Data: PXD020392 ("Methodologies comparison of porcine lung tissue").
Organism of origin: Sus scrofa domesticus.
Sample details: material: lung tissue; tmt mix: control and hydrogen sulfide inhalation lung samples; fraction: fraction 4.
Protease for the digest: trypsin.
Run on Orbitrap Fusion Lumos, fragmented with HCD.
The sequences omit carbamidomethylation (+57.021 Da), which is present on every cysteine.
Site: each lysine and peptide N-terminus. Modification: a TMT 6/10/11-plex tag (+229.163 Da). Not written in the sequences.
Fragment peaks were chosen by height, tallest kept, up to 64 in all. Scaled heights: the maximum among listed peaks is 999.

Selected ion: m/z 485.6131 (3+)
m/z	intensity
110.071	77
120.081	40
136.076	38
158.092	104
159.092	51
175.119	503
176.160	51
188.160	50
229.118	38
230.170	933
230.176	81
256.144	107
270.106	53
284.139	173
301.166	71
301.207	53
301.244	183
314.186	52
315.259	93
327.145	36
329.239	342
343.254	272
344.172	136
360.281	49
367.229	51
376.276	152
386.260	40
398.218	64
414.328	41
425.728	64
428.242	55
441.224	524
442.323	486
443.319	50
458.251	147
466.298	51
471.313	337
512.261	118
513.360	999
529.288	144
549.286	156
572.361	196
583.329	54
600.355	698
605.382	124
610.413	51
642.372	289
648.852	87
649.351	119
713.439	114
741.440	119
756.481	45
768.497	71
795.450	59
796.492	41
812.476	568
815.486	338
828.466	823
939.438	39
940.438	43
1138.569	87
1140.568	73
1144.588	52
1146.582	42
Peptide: LQELDAASK plus a sodium ion in place of a proton (+21.982 Da), site not determined
Confidence in the match: 0.90
Could also be: -
Assigned peaks: 230.170 whole tag, 315.259 a1+, 343.254 b1+, 376.276 y1+, 428.242 y6++, 443.319 a2+, 471.313 b2+, 572.361 a3+, 583.329 b3-NH3+, 600.355 b3+, 605.382 y4+, 713.439 b4+